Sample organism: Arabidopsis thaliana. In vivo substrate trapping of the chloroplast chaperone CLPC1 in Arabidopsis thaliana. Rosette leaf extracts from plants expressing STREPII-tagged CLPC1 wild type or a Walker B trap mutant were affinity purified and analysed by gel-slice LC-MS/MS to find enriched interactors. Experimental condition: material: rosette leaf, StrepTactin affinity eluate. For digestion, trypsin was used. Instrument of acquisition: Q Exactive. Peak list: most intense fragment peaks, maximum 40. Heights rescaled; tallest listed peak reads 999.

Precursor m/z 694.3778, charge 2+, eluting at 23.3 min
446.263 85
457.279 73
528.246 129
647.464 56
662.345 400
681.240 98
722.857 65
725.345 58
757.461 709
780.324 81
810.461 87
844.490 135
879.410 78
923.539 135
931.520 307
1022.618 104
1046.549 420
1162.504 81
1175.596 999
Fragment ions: {"757.46": "y7", "844.49": "y8 +S", "931.52": "y9 +S", "1046.55": "y10 +D", "1175.60": "y11 +E"}
ID: IVEDSSPTLVTAR (90%)
Mods: none; Chemical formula: C59H102N16O22; Error: +4.0 ppm; Intensity explained: 63%; Cleavages seen: 5 of 12; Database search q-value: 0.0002; Observed mass: 1386.741 Da